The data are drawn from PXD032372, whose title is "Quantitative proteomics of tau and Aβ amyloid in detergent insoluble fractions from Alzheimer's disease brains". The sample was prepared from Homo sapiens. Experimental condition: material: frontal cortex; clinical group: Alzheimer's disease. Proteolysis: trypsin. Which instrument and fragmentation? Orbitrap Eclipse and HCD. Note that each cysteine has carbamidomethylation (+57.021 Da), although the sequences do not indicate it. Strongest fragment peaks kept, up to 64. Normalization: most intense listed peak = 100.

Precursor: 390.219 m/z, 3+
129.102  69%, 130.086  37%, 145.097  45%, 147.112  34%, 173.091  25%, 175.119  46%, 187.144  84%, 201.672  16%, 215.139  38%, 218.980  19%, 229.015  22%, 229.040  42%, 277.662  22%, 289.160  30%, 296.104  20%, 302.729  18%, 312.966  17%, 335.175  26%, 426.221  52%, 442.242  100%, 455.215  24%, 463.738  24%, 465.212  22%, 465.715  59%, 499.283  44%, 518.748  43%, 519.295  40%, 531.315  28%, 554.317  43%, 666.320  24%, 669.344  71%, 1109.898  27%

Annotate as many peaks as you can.
ion	m/z
y1	175.119
y2	289.160
y3	426.221
y4	554.317
y4 2+	277.662
y5	669.344
y5 2+	335.175
y7 2+	442.242
b2	173.091
a2	145.097

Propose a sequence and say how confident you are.
ATLTIDKHNR (prob. 99%)

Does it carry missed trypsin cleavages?
1 left uncut: after K7.

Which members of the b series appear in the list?
b2.

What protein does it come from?
Synaptosomal-associated protein 47 (SNAP47, Q5SQN1), residues 449 to 458.